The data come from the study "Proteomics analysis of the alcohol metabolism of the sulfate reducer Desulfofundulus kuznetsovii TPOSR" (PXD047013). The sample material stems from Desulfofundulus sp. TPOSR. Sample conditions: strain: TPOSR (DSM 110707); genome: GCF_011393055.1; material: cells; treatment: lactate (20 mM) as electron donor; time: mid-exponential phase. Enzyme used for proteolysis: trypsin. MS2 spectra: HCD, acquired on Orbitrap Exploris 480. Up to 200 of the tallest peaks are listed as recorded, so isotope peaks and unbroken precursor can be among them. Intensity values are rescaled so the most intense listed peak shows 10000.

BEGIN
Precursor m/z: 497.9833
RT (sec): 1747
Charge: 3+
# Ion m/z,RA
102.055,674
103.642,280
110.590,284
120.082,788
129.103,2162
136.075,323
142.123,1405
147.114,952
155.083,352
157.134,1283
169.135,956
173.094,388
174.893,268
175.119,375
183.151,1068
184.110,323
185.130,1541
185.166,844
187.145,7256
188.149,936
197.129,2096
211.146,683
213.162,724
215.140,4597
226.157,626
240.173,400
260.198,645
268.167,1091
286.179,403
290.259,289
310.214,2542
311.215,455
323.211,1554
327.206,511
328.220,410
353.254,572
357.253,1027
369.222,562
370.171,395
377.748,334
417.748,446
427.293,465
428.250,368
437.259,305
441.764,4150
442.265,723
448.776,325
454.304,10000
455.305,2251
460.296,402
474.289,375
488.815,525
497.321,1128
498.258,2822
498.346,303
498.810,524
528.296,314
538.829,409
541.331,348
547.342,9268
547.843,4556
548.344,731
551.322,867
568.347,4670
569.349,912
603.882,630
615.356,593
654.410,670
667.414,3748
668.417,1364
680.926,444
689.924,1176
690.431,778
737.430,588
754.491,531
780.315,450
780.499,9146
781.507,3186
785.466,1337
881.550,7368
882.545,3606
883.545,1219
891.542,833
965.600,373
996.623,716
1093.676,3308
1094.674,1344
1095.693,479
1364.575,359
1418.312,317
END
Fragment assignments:
mz,ion
102.055,imm. E
129.103,y1-H2O
147.114,y1
157.134,a2
185.130,b2
260.198,y2
268.167,b3-H2O
286.179,b3
357.253,y3
377.748,y6++
538.829,y9-NH3++
547.342,y9++
547.843,y9++ isotope
548.344,y9++ 2nd isotope
568.347,b10++
603.882,y10++
654.410,y11++
680.926,y12-H2O++
689.924,y12++
690.431,y12++ isotope
737.430,internal PLELRQ
754.491,y6
996.623,y8
1093.676,y9
1094.674,y9 isotope
Best hit: IATIPLELRQPLK
Probability correct: 99%
Close rivals: -
Mods: none; Chemical formula: C69H122N18O18; Calculated mass: 1490.9184 Da; Error: +6.4 ppm; Matched intensity: 30%; From protein: Tetratricopeptide repeat-containing protein (SAMN02745219_01512, A0A1M6FQ53); Position in protein: 610-622; Measured neutral mass: 1490.928 Da